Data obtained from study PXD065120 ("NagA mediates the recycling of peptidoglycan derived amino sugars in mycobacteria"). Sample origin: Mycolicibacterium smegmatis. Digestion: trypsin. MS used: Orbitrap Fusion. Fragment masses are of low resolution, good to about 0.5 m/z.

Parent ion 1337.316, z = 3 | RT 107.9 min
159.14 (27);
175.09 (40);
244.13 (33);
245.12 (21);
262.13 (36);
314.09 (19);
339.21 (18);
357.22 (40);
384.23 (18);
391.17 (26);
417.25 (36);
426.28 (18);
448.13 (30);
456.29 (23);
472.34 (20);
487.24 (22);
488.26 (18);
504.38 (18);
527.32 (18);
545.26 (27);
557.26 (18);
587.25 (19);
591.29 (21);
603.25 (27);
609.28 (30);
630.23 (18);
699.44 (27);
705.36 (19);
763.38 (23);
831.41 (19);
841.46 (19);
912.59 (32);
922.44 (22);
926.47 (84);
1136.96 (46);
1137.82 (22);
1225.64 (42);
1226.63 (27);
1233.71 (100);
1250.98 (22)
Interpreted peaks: 175.09 -> y1 +R, 699.44 -> y5, 841.46 -> y7 +AA, 1225.64 -> y10 +PTW, 1136.96 -> y21(2+), 1250.98 -> y23(2+) +EV, 609.28 -> b5, 456.29 -> y3-H2O, 591.29 -> b5-H2O, 705.36 -> b6-NH3, 159.14 -> immonium W, 1226.63 -> y10+i
Best candidate: SMFNELWPGFDADEVPIGSITNGVHAPTWAAPQWLR, probability 60%